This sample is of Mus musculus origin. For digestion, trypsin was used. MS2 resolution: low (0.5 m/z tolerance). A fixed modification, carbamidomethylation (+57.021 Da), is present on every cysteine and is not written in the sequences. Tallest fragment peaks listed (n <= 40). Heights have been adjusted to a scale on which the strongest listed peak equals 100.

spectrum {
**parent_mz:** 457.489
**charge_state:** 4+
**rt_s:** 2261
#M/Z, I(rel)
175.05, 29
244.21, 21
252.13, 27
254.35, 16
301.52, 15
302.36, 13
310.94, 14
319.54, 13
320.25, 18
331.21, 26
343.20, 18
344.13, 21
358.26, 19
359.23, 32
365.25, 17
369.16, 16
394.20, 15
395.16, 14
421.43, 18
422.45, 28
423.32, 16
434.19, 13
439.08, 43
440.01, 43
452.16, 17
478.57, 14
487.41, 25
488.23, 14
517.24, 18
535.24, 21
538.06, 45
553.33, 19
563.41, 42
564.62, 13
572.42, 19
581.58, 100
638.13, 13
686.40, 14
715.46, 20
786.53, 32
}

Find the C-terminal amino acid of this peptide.
Arginine (R).

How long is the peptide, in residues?
It contains 17 residues.

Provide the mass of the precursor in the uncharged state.
It is 1825.927 Da, since (m/z − 1.00728) × 4 gives that value.

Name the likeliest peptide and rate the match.
GGHLSTLSTEEIRDGVR
Posterior probability: 99%

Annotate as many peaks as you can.
175.05 = y1 | 331.21 = y3 | 715.46 = y6 | 358.26 = y6++ | 487.41 = y8++ | 538.06 = y9++ | 359.23 = y9+++ | 581.58 = y10++ | 638.13 = y11++ | 252.13 = b3 | 365.25 = b4 | 452.16 = b5 | 553.33 = b6 | 434.19 = b5-H2O | 535.24 = b6-H2O

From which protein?
Biorientation of chromosomes in cell division protein 1-like 1 (Bod1l, E9Q6J5), residues 2057 to 2073.

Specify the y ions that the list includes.
y1, y3, y6, y8, y9, y10 and y11.